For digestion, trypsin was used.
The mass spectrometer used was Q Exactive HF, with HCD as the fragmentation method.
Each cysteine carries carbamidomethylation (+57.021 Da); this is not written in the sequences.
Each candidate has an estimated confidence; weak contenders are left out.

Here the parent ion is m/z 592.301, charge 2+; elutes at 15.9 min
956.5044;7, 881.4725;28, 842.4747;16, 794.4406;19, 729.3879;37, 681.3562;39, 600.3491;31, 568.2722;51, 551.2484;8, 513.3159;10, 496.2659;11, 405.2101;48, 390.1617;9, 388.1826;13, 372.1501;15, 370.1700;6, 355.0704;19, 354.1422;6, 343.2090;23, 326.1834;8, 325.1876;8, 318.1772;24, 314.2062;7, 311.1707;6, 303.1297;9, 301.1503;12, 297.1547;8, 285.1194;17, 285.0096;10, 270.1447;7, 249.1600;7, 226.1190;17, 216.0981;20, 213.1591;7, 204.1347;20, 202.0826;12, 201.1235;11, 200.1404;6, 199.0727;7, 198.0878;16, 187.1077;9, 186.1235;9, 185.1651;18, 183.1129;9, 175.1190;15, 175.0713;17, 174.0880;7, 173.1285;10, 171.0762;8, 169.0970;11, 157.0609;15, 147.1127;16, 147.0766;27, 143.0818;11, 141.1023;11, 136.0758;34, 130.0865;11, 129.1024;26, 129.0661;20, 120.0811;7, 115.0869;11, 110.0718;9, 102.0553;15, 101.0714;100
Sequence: SSQSLLYSNGK (confidence 99%)
Modifications: none; Calculated mass: 1182.5881 Da; Matched intensity: 64%; Backbone bonds with an ion: 9 of 10; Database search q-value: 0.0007; Order taken from the database: none
What each peak is: 101.0714: Imm-Q, 129.1024: y1-H2O, 130.0865: y1-NH3, 136.0758: Imm-Y, 147.0766: a2, 147.1127: y1, 157.0609: b2-H2O, 173.1285: SL-CO internal, 174.0880: SN-CO internal, 175.0713: b2, 183.1129: SL-H2O internal, 186.1235: y2-H2O, 187.1077: y2-NH3, 198.0878: SQ-H2O internal, 201.1235: SL internal, 202.0826: SN internal, 204.1347: y2, 216.0981: SQ internal, 285.1194: b3-H2O, 301.1503: y3-NH3, 303.1297: b3, 314.2062: SLL internal, 318.1772: y3, 372.1501: b4-H2O, 388.1826: y4-NH3, 390.1617: b4, 405.2101: y4, 496.2659: y9-H2O++, 551.2484: y5-NH3, 568.2722: y5, 681.3562: y6, 794.4406: y7, 881.4725: y8